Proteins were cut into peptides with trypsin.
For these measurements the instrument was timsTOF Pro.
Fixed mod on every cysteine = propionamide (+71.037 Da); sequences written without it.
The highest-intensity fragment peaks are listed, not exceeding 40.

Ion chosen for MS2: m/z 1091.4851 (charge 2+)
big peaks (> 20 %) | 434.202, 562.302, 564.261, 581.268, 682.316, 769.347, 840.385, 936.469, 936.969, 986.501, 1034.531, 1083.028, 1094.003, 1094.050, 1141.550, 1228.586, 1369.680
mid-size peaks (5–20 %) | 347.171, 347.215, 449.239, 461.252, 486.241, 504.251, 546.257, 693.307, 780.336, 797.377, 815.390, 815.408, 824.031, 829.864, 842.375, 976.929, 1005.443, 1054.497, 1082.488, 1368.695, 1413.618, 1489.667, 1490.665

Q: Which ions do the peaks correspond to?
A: 347.171: y3; 434.202: y4; 581.268: y5; 682.316: y6; 769.347: y7; 840.385: y8; 1141.550: y11; 1228.586: y12; 1489.667: y14; 1005.443: y18^2; 449.239: b4; 564.261: b5; 693.307: b6; 780.336: b7; 1413.618: b13; 546.257: b5-H2O; 1082.488: precursor-H2O^2; 1490.665: y14+i

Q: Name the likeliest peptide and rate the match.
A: TALYDESCSSTLASTFSN(+0.98)GR
Reliability: 90%
Other contenders: none in contention

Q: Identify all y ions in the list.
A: y3, y4, y5, y6, y7, y8, y11, y12, y14 and y18.

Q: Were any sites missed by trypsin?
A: None.